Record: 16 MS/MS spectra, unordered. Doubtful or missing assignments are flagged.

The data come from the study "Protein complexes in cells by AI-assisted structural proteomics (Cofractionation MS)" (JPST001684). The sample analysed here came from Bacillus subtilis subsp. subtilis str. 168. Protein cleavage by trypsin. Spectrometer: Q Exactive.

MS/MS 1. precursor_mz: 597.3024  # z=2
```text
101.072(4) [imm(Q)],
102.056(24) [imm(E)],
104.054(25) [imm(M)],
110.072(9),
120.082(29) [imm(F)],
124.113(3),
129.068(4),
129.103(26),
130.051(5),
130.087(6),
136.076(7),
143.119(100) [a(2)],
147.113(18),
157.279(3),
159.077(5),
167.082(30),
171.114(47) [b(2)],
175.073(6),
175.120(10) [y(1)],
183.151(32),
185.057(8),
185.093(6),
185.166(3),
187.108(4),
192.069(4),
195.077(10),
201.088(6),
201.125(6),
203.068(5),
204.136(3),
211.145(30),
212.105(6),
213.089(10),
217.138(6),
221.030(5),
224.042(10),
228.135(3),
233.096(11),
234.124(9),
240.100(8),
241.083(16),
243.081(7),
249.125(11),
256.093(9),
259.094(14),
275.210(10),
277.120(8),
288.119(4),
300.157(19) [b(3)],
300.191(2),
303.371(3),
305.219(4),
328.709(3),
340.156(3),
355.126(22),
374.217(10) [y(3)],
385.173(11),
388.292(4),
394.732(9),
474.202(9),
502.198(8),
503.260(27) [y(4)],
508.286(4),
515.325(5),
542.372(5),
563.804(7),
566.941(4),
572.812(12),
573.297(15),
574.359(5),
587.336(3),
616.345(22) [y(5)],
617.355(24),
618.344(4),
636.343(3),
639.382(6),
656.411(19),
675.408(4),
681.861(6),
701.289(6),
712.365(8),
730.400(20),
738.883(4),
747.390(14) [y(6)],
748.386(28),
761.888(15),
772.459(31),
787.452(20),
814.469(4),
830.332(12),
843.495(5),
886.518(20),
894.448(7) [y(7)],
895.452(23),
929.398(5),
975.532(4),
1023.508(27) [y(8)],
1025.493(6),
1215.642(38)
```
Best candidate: GIEFMLEQAR
ID confidence: firm, 99%
Monoisotopic mass: 1192.5910 Da

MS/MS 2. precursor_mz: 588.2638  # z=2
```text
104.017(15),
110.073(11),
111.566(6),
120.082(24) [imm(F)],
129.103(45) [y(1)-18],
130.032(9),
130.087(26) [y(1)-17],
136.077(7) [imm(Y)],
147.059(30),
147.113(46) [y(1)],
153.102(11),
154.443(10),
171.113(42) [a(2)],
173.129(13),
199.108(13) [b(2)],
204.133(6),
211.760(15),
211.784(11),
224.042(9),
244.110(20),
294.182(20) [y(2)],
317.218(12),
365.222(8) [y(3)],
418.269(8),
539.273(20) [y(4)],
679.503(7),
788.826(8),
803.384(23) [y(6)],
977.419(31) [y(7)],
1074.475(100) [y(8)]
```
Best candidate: TPC[+71.0371]TYC[+71.0371]AFK
ID confidence: good, 90%

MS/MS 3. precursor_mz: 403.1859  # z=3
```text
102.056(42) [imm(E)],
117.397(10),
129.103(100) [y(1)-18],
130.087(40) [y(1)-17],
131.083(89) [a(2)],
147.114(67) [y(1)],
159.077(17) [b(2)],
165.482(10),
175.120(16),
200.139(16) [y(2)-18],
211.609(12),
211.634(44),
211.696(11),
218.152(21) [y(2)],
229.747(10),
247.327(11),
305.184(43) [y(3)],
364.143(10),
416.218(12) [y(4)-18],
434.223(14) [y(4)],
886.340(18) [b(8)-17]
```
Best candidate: SAKNEDEESAK
ID confidence: firm, 99%
Monoisotopic mass: 1206.5364 Da

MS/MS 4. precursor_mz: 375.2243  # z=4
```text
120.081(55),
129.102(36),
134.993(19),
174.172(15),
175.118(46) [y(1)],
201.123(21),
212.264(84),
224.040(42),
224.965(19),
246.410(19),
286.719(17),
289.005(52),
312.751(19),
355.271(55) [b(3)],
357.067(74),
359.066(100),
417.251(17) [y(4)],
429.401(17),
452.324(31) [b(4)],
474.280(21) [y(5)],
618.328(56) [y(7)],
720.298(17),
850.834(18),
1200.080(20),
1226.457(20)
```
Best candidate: KLLPLSDLGSGGGKR
ID confidence: good, 90%
Monoisotopic mass: 1496.8675 Da

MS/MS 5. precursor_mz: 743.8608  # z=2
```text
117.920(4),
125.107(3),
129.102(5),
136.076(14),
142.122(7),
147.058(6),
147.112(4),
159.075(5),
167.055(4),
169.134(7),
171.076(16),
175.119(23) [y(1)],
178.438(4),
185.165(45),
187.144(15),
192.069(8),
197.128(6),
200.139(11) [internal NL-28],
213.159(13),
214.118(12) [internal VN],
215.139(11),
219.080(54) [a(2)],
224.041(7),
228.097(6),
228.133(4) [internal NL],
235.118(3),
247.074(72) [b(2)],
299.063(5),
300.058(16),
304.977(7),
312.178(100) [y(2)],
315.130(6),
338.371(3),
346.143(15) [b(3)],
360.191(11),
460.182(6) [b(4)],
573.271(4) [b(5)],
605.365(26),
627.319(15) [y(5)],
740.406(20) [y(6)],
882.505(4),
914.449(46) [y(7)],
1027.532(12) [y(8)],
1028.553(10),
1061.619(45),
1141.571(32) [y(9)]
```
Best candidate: DMVNLC[+71.0371]LSLDHR
ID confidence: good, 90%

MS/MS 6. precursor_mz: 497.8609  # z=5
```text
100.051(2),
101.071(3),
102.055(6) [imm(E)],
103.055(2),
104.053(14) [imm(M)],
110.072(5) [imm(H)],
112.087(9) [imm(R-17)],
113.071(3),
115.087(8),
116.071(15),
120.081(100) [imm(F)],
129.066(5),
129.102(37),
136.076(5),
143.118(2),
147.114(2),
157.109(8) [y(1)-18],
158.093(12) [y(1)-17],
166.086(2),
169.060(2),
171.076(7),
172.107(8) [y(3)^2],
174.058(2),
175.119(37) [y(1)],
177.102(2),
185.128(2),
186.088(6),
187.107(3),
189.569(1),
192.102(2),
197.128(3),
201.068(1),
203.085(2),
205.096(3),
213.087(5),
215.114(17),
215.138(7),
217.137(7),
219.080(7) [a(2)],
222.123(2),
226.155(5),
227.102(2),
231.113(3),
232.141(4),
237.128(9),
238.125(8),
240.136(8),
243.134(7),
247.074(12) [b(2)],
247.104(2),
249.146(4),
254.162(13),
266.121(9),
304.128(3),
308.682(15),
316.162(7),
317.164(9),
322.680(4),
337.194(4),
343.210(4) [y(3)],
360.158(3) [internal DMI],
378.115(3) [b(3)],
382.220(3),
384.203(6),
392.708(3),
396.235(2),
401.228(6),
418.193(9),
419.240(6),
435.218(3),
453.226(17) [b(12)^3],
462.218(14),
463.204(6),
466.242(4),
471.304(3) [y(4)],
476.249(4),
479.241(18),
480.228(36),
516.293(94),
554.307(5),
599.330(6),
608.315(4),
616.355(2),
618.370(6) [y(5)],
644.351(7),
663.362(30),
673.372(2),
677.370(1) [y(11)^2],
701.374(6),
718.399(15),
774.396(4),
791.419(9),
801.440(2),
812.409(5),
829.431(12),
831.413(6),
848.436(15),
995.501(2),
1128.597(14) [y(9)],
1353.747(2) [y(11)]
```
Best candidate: MDMIELAAEKPKPEFHFKPAR
ID confidence: good, 90%
Monoisotopic mass: 2484.2658 Da

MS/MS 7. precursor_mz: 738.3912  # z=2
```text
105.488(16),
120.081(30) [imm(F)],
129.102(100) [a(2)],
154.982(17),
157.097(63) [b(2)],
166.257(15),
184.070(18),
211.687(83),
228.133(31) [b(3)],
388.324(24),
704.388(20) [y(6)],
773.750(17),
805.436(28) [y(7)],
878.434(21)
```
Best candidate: GVANSELTPELAFK
ID confidence: good, 90%
Monoisotopic mass: 1474.7668 Da

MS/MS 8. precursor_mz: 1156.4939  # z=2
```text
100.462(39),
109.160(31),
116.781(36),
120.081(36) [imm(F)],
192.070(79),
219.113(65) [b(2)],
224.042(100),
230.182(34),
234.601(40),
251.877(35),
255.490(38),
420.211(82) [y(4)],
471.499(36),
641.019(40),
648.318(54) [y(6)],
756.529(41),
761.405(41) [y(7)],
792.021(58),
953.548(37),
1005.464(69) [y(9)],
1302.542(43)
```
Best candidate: FALM(+15.99)NMDGM(+15.99)TYDELDLSGEK
ID confidence: speculative, 35%
Close rivals: FALMNM(+15.99)DGM(+15.99)TYDELDLSGEK - speculative, 30%; FALM(+15.99)NM(+15.99)DGMTYDELDLSGEK - speculative, 25%
The peaks do not settle the modification site.

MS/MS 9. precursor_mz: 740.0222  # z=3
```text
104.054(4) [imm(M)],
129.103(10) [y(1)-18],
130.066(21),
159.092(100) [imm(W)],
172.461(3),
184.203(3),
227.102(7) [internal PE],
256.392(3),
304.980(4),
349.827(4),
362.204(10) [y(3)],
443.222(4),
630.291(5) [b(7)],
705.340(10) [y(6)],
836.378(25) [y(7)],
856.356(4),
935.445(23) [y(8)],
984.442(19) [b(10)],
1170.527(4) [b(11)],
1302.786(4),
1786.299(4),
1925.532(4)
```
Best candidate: MPGGVSTPEQWLVMDDLSQK
ID confidence: good, 90%
Monoisotopic mass: 2217.0446 Da

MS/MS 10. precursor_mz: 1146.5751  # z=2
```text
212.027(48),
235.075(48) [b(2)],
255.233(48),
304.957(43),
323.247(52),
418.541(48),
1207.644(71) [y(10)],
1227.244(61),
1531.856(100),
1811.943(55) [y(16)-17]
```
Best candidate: M(+15.99)SNDGLQPLIESDFIEIVQK
ID confidence: tentative, 60%
Close rivals: anything else - tentative, 40%

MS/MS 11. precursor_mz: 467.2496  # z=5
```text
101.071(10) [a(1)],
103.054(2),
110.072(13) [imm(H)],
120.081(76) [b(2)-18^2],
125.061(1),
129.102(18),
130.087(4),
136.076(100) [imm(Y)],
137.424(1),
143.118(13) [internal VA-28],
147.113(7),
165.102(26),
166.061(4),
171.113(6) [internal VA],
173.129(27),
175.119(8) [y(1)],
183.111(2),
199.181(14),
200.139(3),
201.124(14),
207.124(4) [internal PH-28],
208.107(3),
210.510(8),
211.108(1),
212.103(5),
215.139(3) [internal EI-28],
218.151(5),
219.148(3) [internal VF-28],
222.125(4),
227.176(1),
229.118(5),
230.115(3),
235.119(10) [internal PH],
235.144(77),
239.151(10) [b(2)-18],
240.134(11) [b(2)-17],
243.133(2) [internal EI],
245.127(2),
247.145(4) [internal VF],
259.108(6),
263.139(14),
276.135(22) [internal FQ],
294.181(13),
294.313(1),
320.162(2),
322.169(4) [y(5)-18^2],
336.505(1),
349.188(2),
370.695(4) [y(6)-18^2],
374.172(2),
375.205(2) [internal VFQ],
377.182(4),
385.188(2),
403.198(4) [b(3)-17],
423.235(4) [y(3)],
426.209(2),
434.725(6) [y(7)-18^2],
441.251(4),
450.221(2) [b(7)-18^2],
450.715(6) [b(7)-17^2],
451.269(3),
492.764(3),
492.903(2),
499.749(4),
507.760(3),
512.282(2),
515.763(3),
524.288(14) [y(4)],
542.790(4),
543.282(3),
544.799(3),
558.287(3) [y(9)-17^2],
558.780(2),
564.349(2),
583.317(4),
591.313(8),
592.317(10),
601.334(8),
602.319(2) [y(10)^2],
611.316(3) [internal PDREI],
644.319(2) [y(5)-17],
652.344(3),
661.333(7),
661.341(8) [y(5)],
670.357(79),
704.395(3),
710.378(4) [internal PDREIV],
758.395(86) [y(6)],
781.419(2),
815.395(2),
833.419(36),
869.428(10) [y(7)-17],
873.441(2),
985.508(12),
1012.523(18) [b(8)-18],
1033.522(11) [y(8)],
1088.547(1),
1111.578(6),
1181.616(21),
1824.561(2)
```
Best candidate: QKYPDREIVAVFQPHTFTR
ID confidence: good, 90%
Monoisotopic mass: 2331.2124 Da

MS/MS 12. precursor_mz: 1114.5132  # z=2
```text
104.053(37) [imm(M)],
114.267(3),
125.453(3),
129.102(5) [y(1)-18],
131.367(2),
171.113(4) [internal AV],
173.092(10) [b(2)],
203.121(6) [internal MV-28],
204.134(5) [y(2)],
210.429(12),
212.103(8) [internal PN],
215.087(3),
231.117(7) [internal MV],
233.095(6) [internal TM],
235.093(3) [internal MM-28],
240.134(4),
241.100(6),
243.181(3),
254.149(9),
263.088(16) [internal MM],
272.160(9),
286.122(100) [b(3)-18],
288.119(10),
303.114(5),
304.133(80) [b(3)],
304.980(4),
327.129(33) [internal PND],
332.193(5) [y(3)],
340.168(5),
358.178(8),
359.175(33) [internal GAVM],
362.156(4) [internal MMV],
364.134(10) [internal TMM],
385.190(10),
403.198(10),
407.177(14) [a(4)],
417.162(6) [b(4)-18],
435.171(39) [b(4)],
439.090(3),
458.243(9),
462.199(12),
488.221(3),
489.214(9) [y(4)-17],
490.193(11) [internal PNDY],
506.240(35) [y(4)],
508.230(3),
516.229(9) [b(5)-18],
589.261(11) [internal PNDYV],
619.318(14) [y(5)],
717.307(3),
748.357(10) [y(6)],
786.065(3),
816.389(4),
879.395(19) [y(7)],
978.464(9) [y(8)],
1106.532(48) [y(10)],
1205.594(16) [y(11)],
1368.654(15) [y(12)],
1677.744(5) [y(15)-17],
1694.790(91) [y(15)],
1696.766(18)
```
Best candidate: ATMMVPNDYVGAVMELC[+71.0371]QGK
ID confidence: good, 90%

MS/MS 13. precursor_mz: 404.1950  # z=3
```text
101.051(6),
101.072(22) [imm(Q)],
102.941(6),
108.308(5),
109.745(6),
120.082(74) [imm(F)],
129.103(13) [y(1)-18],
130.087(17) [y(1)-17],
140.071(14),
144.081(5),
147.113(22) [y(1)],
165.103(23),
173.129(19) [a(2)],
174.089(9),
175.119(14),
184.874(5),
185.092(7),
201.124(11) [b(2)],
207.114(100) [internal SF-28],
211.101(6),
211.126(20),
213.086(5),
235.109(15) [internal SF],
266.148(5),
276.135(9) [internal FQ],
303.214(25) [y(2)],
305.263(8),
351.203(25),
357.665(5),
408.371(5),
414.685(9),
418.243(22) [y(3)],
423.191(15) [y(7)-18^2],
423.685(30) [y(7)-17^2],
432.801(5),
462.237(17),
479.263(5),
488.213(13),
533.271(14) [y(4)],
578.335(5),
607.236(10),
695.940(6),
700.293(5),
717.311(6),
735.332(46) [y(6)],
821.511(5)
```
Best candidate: ISFQSDDDRK
ID confidence: firm, 99%
Monoisotopic mass: 1209.5626 Da

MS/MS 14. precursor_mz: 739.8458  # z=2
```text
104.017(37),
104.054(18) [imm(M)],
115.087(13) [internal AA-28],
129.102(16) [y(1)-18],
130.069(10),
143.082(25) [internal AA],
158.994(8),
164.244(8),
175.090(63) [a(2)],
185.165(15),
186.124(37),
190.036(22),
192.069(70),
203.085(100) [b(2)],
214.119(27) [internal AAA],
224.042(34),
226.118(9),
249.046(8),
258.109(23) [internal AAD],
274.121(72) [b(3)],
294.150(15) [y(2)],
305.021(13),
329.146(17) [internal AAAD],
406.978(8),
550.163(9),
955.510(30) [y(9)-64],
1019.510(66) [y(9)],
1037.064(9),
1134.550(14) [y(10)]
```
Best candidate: MAAADPGELESIM(+15.99)K
ID confidence: good, 90%
Monoisotopic mass: 1477.6793 Da

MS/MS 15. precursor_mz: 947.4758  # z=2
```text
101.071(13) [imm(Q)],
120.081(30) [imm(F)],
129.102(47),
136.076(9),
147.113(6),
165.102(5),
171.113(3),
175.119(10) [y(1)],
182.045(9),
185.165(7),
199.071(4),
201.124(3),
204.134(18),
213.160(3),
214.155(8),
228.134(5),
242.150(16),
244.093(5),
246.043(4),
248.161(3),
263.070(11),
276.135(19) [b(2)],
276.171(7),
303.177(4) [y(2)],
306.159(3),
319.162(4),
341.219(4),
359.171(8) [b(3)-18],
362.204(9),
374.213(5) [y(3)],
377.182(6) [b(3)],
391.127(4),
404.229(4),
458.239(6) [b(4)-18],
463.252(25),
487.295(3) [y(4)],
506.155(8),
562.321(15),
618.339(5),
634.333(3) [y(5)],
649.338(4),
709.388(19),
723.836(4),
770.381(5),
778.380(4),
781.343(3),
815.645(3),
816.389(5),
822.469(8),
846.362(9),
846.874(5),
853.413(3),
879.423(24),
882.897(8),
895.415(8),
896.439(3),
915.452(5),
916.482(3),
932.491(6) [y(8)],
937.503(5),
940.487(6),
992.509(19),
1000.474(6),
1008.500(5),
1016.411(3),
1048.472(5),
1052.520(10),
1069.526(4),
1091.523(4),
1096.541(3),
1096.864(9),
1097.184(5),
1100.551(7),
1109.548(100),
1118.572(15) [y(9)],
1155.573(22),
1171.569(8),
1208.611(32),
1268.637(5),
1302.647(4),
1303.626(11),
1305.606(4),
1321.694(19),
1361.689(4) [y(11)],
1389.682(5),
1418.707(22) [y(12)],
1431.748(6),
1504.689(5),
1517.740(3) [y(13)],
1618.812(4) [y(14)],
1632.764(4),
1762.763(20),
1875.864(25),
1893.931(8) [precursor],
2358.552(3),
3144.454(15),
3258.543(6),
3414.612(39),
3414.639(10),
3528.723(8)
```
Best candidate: FQTVGGWWAQVM(+15.99)LAQR
ID confidence: good, 90%
Monoisotopic mass: 1892.9356 Da

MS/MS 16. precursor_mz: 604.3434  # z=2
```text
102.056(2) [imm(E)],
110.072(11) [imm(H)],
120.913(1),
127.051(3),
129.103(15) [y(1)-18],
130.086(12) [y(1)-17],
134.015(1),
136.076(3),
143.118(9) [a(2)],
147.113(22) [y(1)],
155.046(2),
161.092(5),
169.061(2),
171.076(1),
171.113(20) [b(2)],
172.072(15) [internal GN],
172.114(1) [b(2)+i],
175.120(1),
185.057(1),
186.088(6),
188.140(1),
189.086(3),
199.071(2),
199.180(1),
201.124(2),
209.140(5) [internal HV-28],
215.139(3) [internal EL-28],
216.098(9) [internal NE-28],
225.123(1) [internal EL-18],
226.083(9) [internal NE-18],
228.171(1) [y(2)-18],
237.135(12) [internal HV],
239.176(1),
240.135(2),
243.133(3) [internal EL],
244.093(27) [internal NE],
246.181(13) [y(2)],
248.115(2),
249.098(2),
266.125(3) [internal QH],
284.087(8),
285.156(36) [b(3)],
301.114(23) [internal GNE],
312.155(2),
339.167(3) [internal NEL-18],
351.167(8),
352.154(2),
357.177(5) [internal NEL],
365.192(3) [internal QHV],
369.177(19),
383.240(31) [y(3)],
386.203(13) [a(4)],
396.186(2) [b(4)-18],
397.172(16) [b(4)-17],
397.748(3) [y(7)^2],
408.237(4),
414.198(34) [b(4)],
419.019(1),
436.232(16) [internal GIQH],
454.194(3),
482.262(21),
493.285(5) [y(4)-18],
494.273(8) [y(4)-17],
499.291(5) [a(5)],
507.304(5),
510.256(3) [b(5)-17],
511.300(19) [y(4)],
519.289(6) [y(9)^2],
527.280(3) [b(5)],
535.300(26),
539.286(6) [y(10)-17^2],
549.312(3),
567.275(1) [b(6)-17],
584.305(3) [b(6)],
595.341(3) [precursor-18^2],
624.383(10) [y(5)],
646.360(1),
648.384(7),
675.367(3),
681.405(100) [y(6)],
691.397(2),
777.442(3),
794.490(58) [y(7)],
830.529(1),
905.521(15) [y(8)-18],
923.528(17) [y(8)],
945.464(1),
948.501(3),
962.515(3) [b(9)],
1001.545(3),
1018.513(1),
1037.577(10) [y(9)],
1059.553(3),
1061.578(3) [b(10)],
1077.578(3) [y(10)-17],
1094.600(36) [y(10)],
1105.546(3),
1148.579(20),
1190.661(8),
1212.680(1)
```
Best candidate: LGNELGIQHVK
ID confidence: firm, 99%
Monoisotopic mass: 1206.6721 Da